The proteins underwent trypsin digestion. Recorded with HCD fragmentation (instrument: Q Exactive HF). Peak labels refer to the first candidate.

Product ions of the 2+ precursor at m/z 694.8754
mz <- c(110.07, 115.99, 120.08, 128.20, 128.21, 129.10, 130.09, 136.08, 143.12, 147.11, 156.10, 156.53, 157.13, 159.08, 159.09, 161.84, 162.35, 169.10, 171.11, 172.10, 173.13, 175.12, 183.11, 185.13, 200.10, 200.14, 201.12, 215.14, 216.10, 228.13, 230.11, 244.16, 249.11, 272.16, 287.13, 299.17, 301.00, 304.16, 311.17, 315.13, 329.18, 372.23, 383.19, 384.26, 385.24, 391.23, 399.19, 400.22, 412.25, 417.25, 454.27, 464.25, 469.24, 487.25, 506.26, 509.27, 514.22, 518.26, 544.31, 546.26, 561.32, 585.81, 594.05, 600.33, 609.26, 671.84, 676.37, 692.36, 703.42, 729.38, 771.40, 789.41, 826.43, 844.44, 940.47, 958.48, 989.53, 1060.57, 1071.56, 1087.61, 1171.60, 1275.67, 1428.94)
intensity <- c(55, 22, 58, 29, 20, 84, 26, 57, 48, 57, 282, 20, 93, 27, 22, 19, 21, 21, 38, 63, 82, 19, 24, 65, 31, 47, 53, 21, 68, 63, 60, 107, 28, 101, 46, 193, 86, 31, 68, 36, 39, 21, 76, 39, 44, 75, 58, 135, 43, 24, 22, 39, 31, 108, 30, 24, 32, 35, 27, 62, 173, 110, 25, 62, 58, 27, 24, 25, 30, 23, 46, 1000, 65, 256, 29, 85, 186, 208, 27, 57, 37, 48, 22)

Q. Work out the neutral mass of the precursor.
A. Applying (m/z − 1.00728) × 2 yields 1387.736 Da.

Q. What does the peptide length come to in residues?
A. It has 12 residues.

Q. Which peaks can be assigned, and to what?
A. {"imm F": 120.08, "y1-H2O": 129.10, "y1-NH3": 130.09, "y1": 147.11, "a2": 173.13, "b2-H2O": 183.11, "int. QA": 200.10, "b2": 201.12, "int. SQ": 216.10, "y2": 244.16, "int. AK(+72.02)": 272.16, "int. SQA": 287.13, "b3-H2O": 311.17, "b3": 329.18, "a4": 372.23, "b4-NH3": 383.19, "y3": 391.23, "int. PSVD": 399.19, "b4": 400.22, "int. SQAK(+72.02)": 487.25, "y4": 506.26, "int. PSVDF": 546.26, "y10-H2O++": 585.81, "b5": 600.33, "y6": 692.36, "y7-H2O": 771.40, "y7": 789.41, "y8": 989.53, "y9": 1060.57, "y10-NH3": 1171.60, "y11": 1275.67}

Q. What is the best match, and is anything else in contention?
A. ISQAK(+72.02)PSVDFPK, strong, 90%

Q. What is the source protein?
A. Malate dehydrogenase (LOC113208789, A0A6J1STB9, Frankliniella occidentalis), residues 213 to 224.

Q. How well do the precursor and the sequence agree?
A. Referenced to the computed m/z of 694.8746, the error is +1.1 ppm.

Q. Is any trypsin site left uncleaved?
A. Zero.

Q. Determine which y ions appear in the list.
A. y1, y2, y3, y4, y6, y7, y8, y9 and y11.